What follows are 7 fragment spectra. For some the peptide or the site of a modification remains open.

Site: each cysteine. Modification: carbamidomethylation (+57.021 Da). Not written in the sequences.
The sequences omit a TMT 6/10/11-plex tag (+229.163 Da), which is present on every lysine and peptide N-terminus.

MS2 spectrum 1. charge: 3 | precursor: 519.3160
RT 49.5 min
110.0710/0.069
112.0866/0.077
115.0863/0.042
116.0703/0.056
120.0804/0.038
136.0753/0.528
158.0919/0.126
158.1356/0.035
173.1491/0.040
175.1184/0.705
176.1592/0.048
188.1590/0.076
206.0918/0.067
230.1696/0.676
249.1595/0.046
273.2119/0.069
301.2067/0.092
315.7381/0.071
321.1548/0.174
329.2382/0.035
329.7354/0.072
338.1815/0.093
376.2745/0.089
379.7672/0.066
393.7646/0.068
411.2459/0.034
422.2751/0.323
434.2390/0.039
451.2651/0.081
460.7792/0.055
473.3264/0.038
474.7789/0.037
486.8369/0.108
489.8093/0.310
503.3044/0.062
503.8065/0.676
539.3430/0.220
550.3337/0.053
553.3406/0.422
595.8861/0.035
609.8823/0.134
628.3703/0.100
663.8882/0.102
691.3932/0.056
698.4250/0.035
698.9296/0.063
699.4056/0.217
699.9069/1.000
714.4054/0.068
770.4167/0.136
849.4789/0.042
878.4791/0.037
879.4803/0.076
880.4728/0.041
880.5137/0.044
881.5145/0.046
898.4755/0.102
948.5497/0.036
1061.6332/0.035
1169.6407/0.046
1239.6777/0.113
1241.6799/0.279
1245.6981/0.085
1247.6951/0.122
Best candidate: AKQGYVIYR (prob. 99%)
Ion assignments:
110.0710/0.069 = ?
112.0866/0.077 = Imm-R-17
115.0863/0.042 = ?
116.0703/0.056 = ?
120.0804/0.038 = ?
136.0753/0.528 = Imm-Y
158.0919/0.126 = y1-17
158.1356/0.035 = ?
173.1491/0.040 = ?
175.1184/0.705 = y1
176.1592/0.048 = ?
188.1590/0.076 = ?
206.0918/0.067 = ?
230.1696/0.676 = cleaved tag
249.1595/0.046 = ?
273.2119/0.069 = a1
301.2067/0.092 = b1
315.7381/0.071 = ?
321.1548/0.174 = y2-17
329.2382/0.035 = ?
329.7354/0.072 = b2(2+)
338.1815/0.093 = y2
376.2745/0.089 = ?
379.7672/0.066 = ?
393.7646/0.068 = b3(2+)
411.2459/0.034 = ?
422.2751/0.323 = b4(2+)
434.2390/0.039 = y3-17
451.2651/0.081 = y3
460.7792/0.055 = ?
473.3264/0.038 = ?
474.7789/0.037 = ?
486.8369/0.108 = ?
489.8093/0.310 = ?
503.3044/0.062 = ?
503.8065/0.676 = b5(2+)
539.3430/0.220 = ?
550.3337/0.053 = y4
553.3406/0.422 = b6(2+)
595.8861/0.035 = ?
609.8823/0.134 = b7(2+)
628.3703/0.100 = y8(2+)
663.8882/0.102 = ?
691.3932/0.056 = ?
698.4250/0.035 = ?
698.9296/0.063 = ?
699.4056/0.217 = ?
699.9069/1.000 = ?
714.4054/0.068 = ?
770.4167/0.136 = y6
849.4789/0.042 = ?
878.4791/0.037 = ?
879.4803/0.076 = ?
880.4728/0.041 = ?
880.5137/0.044 = ?
881.5145/0.046 = ?
898.4755/0.102 = y7
948.5497/0.036 = ?
1061.6332/0.035 = ?
1169.6407/0.046 = ?
1239.6777/0.113 = ?
1241.6799/0.279 = ?
1245.6981/0.085 = ?
1247.6951/0.122 = ?

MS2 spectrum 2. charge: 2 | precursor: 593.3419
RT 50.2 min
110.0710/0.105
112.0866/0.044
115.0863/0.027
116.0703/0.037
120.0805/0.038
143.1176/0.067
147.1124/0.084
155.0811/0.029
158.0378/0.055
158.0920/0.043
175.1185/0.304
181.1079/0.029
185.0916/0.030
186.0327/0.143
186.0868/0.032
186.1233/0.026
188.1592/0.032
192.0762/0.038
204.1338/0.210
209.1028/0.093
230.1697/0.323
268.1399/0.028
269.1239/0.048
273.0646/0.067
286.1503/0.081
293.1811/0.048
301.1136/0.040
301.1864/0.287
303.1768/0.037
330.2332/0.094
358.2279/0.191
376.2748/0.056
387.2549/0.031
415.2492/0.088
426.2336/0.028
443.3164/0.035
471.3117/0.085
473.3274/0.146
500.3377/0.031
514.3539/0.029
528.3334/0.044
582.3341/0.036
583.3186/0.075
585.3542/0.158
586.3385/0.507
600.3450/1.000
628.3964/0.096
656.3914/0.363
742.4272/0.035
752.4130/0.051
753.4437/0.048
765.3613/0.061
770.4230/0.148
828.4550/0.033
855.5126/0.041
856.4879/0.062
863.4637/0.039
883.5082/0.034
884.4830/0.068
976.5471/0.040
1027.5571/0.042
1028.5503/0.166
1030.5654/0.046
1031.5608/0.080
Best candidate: no confident match

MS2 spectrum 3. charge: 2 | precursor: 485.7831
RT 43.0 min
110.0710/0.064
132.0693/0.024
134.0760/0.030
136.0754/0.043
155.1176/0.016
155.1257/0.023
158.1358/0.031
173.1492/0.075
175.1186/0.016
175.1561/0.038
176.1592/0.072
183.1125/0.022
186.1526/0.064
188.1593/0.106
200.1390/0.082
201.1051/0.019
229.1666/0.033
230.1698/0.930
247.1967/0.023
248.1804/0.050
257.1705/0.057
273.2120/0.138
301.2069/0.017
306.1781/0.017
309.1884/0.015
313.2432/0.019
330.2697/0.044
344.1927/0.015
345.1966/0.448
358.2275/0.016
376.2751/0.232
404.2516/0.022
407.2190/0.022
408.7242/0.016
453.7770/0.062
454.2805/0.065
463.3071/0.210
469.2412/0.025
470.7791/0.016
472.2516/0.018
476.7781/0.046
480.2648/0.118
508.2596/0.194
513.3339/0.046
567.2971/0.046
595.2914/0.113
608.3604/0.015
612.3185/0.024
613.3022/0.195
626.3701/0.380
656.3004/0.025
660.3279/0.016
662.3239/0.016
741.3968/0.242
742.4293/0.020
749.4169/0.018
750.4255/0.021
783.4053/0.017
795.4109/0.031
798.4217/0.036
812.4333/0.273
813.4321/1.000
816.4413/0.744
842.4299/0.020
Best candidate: unknown

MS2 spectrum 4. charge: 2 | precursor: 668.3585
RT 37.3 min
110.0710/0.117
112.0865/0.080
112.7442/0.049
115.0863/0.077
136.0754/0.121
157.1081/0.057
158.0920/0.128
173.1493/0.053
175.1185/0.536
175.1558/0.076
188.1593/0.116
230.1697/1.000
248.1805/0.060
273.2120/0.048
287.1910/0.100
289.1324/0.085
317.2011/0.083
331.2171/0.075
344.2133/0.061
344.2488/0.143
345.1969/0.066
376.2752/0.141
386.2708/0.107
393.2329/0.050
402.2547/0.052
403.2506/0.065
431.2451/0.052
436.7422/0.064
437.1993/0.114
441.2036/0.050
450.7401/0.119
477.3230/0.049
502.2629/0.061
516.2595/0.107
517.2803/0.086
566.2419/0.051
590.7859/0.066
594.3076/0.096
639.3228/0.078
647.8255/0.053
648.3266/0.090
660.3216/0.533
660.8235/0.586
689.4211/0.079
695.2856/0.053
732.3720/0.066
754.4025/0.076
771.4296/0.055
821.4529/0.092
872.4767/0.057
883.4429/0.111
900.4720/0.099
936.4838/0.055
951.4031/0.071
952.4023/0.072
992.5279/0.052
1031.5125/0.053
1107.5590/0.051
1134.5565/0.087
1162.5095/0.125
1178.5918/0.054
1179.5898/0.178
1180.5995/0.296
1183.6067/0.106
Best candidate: no peptide assigned

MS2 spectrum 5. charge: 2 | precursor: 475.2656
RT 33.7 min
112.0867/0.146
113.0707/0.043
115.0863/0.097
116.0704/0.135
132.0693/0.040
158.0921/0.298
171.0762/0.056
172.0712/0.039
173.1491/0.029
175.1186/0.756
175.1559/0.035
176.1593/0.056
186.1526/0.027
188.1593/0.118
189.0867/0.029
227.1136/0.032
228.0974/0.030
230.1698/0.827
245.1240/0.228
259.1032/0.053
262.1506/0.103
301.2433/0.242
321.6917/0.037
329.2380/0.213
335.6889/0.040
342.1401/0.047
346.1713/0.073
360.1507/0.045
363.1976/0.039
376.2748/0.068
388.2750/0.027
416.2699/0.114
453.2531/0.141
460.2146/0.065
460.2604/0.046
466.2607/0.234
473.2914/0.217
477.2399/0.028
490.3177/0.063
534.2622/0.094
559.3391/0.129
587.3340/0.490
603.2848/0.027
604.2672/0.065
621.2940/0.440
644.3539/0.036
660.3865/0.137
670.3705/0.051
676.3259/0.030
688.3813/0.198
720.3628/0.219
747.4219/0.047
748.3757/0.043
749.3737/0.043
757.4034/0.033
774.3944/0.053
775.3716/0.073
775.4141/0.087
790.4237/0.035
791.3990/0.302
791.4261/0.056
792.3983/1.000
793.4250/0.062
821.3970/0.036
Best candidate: VSGNTSR (prob. 90%)
Ion assignments:
112.0867/0.146 = Imm-R-17
113.0707/0.043 = ?
115.0863/0.097 = ?
116.0704/0.135 = ?
132.0693/0.040 = ?
158.0921/0.298 = y1-17
171.0762/0.056 = int(TS-18)
172.0712/0.039 = int(GN)
173.1491/0.029 = ?
175.1186/0.756 = y1
175.1559/0.035 = ?
176.1593/0.056 = ?
186.1526/0.027 = ?
188.1593/0.118 = ?
189.0867/0.029 = int(TS)
227.1136/0.032 = ?
228.0974/0.030 = ?
230.1698/0.827 = cleaved tag
245.1240/0.228 = y2-17
259.1032/0.053 = int(SGN)
262.1506/0.103 = y2
301.2433/0.242 = a1
321.6917/0.037 = ?
329.2380/0.213 = b1
335.6889/0.040 = ?
342.1401/0.047 = ?
346.1713/0.073 = y3-17
360.1507/0.045 = int(SGNT)
363.1976/0.039 = y3
376.2748/0.068 = ?
388.2750/0.027 = a2
416.2699/0.114 = b2
453.2531/0.141 = ?
460.2146/0.065 = y4-17
460.2604/0.046 = ?
466.2607/0.234 = precursor-18(2+)
473.2914/0.217 = b3
477.2399/0.028 = y4
490.3177/0.063 = ?
534.2622/0.094 = y5
559.3391/0.129 = a4
587.3340/0.490 = b4
603.2848/0.027 = y6-18
604.2672/0.065 = y6-17
621.2940/0.440 = y6
644.3539/0.036 = ?
660.3865/0.137 = a5
670.3705/0.051 = b5-18
676.3259/0.030 = ?
688.3813/0.198 = b5
720.3628/0.219 = ?
747.4219/0.047 = a6
748.3757/0.043 = ?
749.3737/0.043 = ?
757.4034/0.033 = b6-18
774.3944/0.053 = ?
775.3716/0.073 = ?
775.4141/0.087 = b6
790.4237/0.035 = ?
791.3990/0.302 = ?
791.4261/0.056 = ?
792.3983/1.000 = ?
793.4250/0.062 = ?
821.3970/0.036 = ?

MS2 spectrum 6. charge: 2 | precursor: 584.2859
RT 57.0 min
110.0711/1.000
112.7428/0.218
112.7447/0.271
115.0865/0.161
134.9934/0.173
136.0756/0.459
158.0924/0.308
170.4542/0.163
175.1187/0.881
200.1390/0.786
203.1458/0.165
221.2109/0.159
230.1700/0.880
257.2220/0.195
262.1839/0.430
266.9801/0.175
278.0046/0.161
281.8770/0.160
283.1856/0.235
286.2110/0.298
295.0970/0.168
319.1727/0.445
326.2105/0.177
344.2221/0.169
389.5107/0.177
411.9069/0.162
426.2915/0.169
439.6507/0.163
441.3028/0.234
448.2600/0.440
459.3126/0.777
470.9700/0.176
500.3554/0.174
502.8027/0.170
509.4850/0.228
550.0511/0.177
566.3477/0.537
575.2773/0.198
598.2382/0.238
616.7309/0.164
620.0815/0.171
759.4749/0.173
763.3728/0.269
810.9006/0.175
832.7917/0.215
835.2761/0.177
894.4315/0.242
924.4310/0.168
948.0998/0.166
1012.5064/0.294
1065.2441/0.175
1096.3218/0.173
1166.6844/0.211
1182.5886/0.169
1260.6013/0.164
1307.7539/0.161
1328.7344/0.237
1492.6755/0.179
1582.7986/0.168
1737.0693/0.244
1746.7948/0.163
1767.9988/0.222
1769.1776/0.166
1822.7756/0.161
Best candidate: not identified

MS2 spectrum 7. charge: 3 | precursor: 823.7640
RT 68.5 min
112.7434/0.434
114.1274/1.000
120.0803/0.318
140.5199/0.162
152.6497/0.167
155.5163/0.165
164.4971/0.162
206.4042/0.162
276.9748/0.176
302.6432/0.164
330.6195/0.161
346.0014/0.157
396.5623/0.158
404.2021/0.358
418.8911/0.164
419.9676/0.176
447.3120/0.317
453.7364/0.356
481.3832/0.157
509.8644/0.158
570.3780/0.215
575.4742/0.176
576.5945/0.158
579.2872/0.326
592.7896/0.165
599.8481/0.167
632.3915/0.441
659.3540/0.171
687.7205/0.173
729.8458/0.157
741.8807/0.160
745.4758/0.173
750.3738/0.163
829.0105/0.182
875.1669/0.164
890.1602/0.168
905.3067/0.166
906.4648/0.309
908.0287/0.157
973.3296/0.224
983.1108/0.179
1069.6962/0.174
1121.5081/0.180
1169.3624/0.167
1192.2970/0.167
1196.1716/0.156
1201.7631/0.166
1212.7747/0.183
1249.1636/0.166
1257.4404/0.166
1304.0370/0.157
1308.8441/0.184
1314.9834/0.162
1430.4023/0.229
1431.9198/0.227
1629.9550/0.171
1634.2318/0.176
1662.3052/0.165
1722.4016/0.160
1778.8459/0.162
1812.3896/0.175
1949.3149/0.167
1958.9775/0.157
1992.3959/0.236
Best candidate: unidentified

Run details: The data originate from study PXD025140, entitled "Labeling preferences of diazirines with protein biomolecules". Biological source: Homo sapiens. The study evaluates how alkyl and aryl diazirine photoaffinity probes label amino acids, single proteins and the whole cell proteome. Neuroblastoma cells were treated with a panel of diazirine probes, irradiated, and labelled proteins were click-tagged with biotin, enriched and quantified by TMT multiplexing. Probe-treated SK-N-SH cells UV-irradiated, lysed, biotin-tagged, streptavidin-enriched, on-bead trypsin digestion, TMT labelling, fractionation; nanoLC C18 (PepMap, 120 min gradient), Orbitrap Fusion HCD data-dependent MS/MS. Digestion of the proteins employed trypsin. Fragmentation was carried out by HCD, with Orbitrap Fusion as the instrument.